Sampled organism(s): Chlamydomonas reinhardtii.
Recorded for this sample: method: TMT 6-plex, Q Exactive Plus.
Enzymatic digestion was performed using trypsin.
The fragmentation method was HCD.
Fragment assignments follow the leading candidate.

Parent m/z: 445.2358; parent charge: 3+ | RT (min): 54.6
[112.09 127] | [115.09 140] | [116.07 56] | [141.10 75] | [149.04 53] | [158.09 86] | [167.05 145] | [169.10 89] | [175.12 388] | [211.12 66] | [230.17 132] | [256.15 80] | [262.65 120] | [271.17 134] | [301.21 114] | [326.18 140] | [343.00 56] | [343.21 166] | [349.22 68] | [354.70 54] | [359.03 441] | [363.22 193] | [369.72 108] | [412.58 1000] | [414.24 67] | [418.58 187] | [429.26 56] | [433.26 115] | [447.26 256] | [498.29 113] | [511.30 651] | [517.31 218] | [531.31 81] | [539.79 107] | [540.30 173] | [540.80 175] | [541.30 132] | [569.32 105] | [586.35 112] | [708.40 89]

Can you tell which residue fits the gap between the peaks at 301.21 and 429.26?
Delta = 128.05; match: glutamine (Q) (residue mass 128.06).

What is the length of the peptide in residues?
10 residues in total.

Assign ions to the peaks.
y1	175.12
y3	343.21
y4	414.24
y5	511.30
y5^2+	256.15
y7^2+	369.72
b1	301.21
b2	429.26
y1-17	158.09
y3-17	326.18
b3-98	498.29
b4-98	569.32
b5-98^2+	363.22
b7-98^2+	447.26
b9-98^2+	531.31
precursor-98^3+	412.58
int. PA-28	141.10
int. PA	169.10
Imm-R-17	112.09
tag ion	230.17

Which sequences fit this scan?
* (tmt)-AQS(ph)ARPAPAR	99%

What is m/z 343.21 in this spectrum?
m/z 343.21 is due to y3, that is, the last 3 residues (PAR), charge 1+.